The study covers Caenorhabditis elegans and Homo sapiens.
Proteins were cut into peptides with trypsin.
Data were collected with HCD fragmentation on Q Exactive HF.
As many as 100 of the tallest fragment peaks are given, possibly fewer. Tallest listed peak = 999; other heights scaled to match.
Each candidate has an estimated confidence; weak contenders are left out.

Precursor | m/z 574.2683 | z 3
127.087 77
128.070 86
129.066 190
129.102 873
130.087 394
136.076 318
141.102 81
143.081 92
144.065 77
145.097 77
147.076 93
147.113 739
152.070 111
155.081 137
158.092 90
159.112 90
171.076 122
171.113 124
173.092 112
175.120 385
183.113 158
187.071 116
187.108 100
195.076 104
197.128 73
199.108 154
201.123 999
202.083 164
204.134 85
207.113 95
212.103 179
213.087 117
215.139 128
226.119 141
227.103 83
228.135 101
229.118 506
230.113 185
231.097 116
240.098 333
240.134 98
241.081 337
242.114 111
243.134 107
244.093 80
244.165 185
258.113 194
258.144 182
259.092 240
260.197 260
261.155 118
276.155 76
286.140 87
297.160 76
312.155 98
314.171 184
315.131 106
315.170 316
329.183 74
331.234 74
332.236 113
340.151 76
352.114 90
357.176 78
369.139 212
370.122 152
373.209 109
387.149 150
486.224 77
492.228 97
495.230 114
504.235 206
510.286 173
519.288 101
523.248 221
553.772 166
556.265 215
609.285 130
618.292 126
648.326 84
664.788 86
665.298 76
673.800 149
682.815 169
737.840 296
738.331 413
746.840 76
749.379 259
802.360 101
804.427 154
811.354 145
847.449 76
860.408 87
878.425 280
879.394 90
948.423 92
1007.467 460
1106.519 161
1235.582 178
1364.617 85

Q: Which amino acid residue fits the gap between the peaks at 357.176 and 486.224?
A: The peaks are 129.048 apart, matching glutamate (E) with residue mass 129.043.

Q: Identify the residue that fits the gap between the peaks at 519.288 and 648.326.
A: It works out to 129.038, which fits glutamate (E) (residue mass 129.043).

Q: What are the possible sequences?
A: VEQEEVEETERSEK
P(correct): 99%
Close rivals: nothing close

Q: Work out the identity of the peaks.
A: y1 147.113, y2 276.155, y4 519.288, y5 648.326, y6 749.379, y7 878.425, y8 1007.467, y8++ 504.235, y9 1106.519, y9++ 553.772, y10 1235.582, y10++ 618.292, y11 1364.617, y11++ 682.815, y12++ 746.840, y13++ 811.354, b2 229.118, b3 357.176, b4 486.224, y1-H2O 129.102, y1-NH3 130.087, y2-H2O 258.144, y3-H2O++ 173.092, y7-H2O 860.408, y8-H2O++ 495.230, y10-H2O++ 609.285, y11-H2O++ 673.800, y12-H2O++ 737.840, y12-NH3++ 738.331, y13-H2O++ 802.360, b3-NH3 340.151, a2 201.123, a3 329.183, int ET-H2O 213.087, int ET 231.097, int EE-H2O 241.081, int EE 259.092, int EQE-H2O 369.139, int EQE 387.149